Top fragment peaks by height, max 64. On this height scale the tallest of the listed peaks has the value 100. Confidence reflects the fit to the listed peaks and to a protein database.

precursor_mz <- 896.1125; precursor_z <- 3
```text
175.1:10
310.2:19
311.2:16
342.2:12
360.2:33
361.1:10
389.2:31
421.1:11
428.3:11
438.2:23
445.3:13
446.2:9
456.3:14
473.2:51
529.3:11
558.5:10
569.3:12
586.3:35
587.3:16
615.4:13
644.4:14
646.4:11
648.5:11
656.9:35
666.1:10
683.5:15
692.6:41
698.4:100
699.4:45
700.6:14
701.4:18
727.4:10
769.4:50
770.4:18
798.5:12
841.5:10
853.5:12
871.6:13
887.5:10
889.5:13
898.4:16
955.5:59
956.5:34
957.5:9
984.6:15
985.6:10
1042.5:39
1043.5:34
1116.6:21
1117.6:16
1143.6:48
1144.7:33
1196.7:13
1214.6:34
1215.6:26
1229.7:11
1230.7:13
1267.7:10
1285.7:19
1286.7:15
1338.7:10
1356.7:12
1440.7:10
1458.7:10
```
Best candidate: SSGQIIDSTINLTAAATSGEAPYQYK [0.99]
Modified residues: none
Elemental formula: C116H184N30O43
Bonds covered: 18 of 25
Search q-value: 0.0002
Residues the ladder does not order: G3-Q4, D7-T9, I10-N11, P22-Y23, Y25-K26
Fragment annotation: b2 = 175.1; y2 = 310.2; b4-H2O = 342.2; b4 = 360.2; b4 M+1 = 361.1; y3 = 438.2; a5 or b9++ = 445.3; b5-NH3 = 456.3; b5 = 473.2; b6-NH3 = 569.3; b6 = 586.3; b6 M+1 = 587.3; b13-H2O++ = 656.9; b13++ = 666.1; b14-H2O++ = 692.6; y5 = 698.4; y5 M+1 = 699.4; b7 or b14++ = 701.4; y6 = 769.4; b9 = 889.5; y7 = 898.4; y8 = 955.5; y8 M+1 = 956.5; b10-H2O or y19-H2O++ = 984.6; y9 = 1042.5; b11 = 1116.6; b11 M+1 = 1117.6; y10 = 1143.6; y10 M+1 = 1144.7; y11-H2O = 1196.7; y11 = 1214.6; y11 M+1 = 1215.6; b12 = 1229.7; y12-H2O = 1267.7; y12 = 1285.7; y12 M+1 = 1286.7; y13 = 1356.7; y14-NH3 = 1440.7

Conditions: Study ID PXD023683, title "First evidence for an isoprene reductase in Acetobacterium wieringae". The sample: organism: enrichment culture (Acetobacterium wieringae and Comamonas sp.); material: cells; medium: H2/bicarbonate minimal medium; treatment: isoprene; time: 10 days. Enzymatic digestion was performed using trypsin. Precursors were fragmented using HCD; instrument: Orbitrap Fusion Lumos. MS2 resolution: low (0.5 m/z tolerance).